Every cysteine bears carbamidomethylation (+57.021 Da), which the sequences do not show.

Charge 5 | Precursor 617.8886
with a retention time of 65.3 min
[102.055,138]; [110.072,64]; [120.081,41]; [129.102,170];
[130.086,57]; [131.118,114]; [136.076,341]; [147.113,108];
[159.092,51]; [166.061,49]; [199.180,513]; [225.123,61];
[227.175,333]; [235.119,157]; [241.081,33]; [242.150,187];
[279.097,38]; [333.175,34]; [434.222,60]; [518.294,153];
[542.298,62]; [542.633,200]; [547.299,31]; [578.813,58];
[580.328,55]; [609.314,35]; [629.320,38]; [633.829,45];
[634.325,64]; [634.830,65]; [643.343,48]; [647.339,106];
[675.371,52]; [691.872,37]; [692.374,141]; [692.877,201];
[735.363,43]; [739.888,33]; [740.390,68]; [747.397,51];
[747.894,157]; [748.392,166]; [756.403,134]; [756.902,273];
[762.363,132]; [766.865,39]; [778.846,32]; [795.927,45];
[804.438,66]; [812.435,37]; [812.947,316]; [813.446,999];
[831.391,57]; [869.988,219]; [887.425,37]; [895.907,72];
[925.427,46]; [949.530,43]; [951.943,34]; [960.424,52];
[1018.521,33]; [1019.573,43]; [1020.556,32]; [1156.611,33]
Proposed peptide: LQPHPGLEKKEEEEEEEEYDEGSNLK (confidence 90%)
Modified residues: none
Chemical formula: C131H201N33O53
Precursor mass error: +0.6 ppm
Explained intensity: 22%
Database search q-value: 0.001
Protein: Malectin (Mlec, Q6ZQI3)
Position in protein: 220-245
Observed mass: 3084.407 Da
Residues the ladder does not order: L1-Q2, P3-E18, G22-L25
Assignments: y1 at 147.113, y5 at 518.294, y6 at 647.339, y7 at 762.363, y8 at 925.427, b2 at 242.150, y1-H2O at 129.102, y1-NH3 at 130.086, y6-H2O at 629.320, b2-NH3 at 225.123, imm E at 102.055, imm H at 110.072, imm Y at 136.076

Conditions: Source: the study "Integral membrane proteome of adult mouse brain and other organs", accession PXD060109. The origin of the sample is Mus musculus. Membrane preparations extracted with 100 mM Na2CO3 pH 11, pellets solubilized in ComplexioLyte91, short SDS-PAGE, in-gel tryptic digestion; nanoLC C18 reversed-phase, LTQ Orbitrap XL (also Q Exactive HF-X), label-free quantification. Recorded for this sample: genotype: wild type; material: intestine; extract: integral membrane fraction (carbonate-extracted); time: adult. Digestion protease: trypsin.